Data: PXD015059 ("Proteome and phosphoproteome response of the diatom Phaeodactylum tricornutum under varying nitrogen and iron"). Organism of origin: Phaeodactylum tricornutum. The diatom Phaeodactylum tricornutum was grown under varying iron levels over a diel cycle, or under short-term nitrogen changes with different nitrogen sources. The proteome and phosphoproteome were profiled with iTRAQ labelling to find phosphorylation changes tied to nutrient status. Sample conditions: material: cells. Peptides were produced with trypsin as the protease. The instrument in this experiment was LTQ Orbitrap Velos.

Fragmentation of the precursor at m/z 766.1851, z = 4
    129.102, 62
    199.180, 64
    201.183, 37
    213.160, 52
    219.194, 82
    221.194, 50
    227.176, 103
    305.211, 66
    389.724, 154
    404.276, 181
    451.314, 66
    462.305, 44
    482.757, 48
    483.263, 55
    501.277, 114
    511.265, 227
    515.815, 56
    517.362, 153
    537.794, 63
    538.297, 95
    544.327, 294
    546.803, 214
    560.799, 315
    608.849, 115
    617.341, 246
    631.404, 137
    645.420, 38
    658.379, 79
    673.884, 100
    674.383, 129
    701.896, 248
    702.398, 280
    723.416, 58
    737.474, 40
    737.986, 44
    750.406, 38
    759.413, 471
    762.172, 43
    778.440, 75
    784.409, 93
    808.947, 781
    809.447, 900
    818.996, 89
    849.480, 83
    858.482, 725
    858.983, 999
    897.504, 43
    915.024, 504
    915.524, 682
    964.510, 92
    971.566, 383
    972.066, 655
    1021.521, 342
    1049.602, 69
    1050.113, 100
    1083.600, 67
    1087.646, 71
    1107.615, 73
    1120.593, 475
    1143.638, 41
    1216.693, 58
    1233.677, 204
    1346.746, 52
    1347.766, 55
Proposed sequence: (+304.21)-VLNM(+15.99)ADGVLLVVDSVEGPK(+304.21)PQTR
Probability: 0.99
Alternatives: n/a
PTMs: an iTRAQ 8-plex tag on the N-terminus, oxidation on M4 and an iTRAQ 8-plex tag on K19
Protein: Tr-type G domain-containing protein (PHATRDRAFT_23444, B7GBQ5)
Measured neutral mass: 3060.711 Da
Peak identities: int LL-CO (199.180) | int VL (213.160) | int LL (227.176) | tag ion (305.211) | b1 (404.276) | y4-H2O (483.263) | y4 (501.277) | y6 2+ (515.815) | b2 (517.362) | y7 2+ (544.327) | y8 2+ (608.849) | b3 (631.404) | y9 2+ (658.379) | y10 2+ (701.896) | y10 2+ M+1 (702.398) | y11-H2O 2+ (750.406) | y11 2+ (759.413) | b4 (778.440) | y12 2+ (808.947) | y12 2+ M+1 (809.447) | b5 (849.480) | y13 2+ (858.482) | y13 2+ M+1 (858.983) | y14 2+ (915.024) | y14 2+ M+1 (915.524) | b6 (964.510) | y15 2+ (971.566) | y15 2+ M+1 (972.066) | b7 (1021.521) | y17 2+ (1049.602) | y17 2+ M+1 (1050.113) | y7 (1087.646) | b8 (1120.593) | y8 (1216.693) | b9 (1233.677) | b10 (1346.746)